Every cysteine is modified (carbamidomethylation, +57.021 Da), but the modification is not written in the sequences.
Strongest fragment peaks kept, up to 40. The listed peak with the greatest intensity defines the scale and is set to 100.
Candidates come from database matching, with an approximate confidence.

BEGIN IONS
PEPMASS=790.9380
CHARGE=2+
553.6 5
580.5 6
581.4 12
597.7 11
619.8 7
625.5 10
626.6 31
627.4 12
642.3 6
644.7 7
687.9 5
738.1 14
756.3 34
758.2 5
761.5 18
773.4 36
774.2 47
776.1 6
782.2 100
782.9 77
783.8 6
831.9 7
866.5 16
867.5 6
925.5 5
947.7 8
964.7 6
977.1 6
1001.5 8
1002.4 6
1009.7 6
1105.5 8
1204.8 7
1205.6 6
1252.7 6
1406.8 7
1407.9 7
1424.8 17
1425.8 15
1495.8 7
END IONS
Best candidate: RPAAALSAGAPAAVMAR
Estimated probability: 90%
Mods: none | Molecular formula: C67H117N23O19S | Theoretical neutral mass: 1579.8617 Da | Measured neutral mass: 1579.861 Da
Identified fragments: parent-H2O++ at 782.2, y16 at 1424.8, b10 at 866.5, y16 M+1 at 1425.8, b8 at 738.1, b13 at 1105.5, y11 at 1001.5, b14 at 1204.8, b6 at 580.5, y11 M+1 at 1002.4, b10 M+1 at 867.5, b14 M+1 at 1205.6

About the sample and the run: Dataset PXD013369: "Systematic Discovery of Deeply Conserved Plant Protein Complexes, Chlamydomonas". The biological material was derived from Chlamydomonas reinhardtii. The sample: run type: fraction series; strain: UTEX 2337 (cell wall-less); material: whole cells; extract: nuclear extract (CelLytic PN kit); method: size exclusion fractionation (BioSep-SEC-s4000), Orbitrap Fusion; fraction: 14. The protein sample was treated with trypsin for digestion. MS2 resolution: low (0.5 m/z tolerance).